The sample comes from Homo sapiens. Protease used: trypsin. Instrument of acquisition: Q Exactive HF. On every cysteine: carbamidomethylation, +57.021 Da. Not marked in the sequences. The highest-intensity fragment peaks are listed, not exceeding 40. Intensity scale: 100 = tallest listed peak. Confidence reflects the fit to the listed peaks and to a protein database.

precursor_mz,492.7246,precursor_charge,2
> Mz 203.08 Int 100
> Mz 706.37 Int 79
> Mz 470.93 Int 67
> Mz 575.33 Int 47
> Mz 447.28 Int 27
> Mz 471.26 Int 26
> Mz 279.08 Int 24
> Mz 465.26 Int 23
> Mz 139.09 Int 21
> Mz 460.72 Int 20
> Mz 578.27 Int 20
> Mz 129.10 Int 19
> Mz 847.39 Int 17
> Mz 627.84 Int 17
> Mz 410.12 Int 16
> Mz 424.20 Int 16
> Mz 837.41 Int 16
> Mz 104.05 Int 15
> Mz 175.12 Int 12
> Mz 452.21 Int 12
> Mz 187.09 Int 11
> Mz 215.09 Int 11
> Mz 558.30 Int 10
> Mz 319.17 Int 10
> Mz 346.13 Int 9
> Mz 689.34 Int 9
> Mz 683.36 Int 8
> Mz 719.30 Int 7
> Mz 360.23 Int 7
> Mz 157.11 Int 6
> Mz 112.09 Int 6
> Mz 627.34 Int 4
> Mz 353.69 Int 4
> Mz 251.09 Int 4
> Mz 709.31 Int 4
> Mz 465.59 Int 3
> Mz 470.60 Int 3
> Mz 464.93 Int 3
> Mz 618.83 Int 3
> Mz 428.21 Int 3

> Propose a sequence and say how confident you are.
M[+15.9949]MMQSGRK
Certainty: strong, 95%
Other contenders: none

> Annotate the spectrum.
y3+ +GRK at 360.23 | y5+ +QS at 575.33 | y6+ +M at 706.37 | y6++ at 353.69 | y7+ +M at 837.41 | b2+ +M[+15.9949]M at 279.08 | b3+ +M at 410.12 | y1-H2O+ at 129.10 | y5-NH3+ at 558.30 | y6-NH3+ at 689.34 | b2-CH4SO+ at 215.09 | b3-CH4SO+ at 346.13 | a2+ at 251.09 | parent-CH4SO++ at 460.72 | M immonium at 104.05 | R-NH3 immonium at 112.09